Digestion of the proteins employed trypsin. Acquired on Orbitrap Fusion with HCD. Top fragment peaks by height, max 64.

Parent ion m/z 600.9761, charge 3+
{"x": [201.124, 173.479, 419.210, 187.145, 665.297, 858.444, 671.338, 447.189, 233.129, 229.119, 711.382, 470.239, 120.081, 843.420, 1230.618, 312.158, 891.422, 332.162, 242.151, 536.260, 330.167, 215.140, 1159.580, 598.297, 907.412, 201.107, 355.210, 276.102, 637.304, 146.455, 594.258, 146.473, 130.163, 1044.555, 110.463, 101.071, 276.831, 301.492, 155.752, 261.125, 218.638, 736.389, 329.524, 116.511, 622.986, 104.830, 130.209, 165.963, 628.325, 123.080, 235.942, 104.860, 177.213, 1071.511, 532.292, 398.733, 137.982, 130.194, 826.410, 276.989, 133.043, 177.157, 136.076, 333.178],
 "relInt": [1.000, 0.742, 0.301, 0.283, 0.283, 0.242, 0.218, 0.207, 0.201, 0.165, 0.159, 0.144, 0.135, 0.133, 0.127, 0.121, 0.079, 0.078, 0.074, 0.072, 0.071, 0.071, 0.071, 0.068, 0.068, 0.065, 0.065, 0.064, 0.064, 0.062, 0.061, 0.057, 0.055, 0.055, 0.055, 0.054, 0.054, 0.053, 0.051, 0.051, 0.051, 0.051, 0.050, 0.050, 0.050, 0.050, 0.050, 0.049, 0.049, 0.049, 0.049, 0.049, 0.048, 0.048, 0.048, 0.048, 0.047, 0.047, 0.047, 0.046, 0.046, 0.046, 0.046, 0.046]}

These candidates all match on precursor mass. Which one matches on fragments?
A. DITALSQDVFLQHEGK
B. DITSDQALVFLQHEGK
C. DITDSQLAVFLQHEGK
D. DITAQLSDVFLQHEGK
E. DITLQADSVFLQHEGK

Candidate E, DITLQADSVFLQHEGK. Matched b and y ions stand at 8 for A, 8 for B, 8 for C, 9 for D and 11 for E.

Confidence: 99%
Ion assignments:
  333.178 y3
  470.239 y4
  598.297 y5
  711.382 y6
  858.444 y7
  1044.555 y9
  1159.580 y10
  1230.618 y11
  736.389 y13 2+
  229.119 b2
  330.167 b3
  312.158 b3-H2O
  201.124 a2
  101.071 Q immonium
  120.081 F immonium